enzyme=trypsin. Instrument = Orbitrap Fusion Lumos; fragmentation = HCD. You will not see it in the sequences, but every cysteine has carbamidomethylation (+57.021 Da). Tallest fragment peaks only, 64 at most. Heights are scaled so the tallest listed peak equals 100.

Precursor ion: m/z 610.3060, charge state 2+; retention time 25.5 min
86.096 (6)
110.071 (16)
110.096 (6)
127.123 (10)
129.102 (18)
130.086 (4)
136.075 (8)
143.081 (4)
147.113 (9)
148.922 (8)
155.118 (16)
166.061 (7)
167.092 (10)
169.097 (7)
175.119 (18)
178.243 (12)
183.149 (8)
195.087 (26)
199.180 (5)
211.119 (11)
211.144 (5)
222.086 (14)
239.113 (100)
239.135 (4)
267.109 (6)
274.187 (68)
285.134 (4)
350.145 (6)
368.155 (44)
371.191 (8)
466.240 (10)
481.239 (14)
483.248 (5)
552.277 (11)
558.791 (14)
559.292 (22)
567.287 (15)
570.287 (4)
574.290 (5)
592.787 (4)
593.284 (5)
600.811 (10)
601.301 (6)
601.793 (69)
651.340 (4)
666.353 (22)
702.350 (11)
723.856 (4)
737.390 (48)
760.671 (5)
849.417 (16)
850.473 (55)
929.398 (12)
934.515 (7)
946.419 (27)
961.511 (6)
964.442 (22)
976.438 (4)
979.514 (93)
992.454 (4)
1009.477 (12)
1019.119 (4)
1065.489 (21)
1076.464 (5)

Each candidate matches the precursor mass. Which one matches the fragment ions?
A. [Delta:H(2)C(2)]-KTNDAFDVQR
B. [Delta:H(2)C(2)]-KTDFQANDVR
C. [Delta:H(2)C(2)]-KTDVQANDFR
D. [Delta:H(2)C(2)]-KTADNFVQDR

Select B ([Delta:H(2)C(2)]-KTDFQANDVR). Matches among the b and y ions: 4 for A, 10 for B, 6 for C and 4 for D.

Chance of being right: 0.90
Annotation:
ion	m/z
y1	175.12
y2	274.19
y5	574.29
y6	702.35
y7	849.42
y8	964.44
y9	1065.49
b1	155.12
b3	371.19
b8	946.42
b2-17	239.14
b8-17	929.40
a1	127.12
parent-18^2	601.30
parent-17^2	601.79